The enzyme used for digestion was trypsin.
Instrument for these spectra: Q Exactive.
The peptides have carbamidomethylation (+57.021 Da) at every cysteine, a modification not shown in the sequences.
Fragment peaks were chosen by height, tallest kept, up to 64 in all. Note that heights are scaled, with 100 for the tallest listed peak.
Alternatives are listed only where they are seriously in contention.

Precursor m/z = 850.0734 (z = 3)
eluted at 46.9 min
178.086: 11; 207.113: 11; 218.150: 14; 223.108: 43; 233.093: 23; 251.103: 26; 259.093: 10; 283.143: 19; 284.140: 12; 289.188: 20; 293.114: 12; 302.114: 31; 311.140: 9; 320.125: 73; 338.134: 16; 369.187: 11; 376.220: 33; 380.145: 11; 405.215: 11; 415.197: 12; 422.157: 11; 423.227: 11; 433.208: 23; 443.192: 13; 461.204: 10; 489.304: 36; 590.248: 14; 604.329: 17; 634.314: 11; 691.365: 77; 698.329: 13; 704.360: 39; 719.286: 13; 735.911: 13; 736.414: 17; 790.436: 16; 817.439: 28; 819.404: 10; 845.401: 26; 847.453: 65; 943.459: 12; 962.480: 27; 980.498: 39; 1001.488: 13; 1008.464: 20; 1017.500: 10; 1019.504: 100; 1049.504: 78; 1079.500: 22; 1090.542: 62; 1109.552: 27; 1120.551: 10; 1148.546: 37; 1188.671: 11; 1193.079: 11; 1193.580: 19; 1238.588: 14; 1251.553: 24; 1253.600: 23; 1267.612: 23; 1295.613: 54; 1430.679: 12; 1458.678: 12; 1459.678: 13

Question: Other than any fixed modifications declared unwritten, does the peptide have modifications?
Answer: None.

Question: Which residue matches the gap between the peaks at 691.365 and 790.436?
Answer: The observed gap, 99.071, agrees with the residue mass of valine (V), 99.068.

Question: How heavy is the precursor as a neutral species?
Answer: A neutral mass of 2547.198 Da follows from (m/z − 1.00728) × 3.

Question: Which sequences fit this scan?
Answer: YSSLPDRPTMFYAGDGVSDLSAAK - 0.99

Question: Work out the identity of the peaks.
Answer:
218.150: y2
223.108: a2
233.093: b2-H2O
251.103: b2
283.143: FY-CO internal
289.188: y3
311.140: FY internal
320.125: b3-H2O
338.134: b3
369.187: PDR internal
376.220: y4
433.208: b4-H2O
489.304: y5
604.329: y6
691.365: y7
698.329: PDRPTM internal
790.436: y8
819.404: b7
847.453: y9
943.459: y18++
962.480: y10
1001.488: y11-H2O
1017.500: b9
1019.504: y11
1049.504: y20++
1090.542: y12
1120.551: a10
1148.546: b10
1193.079: y23++
1193.580: y23++ M+1
1253.600: y13
1267.612: a11
1295.613: b11
1430.679: a12
1458.678: b12
1459.678: b12 M+1

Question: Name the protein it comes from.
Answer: Phosphoserine phosphatase (FUG_LOCUS511569, A0A2H3FYT3, Gibberella zeae), residues 172 to 195.

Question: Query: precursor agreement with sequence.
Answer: The expected m/z is 850.0723, making the error +1.3 ppm.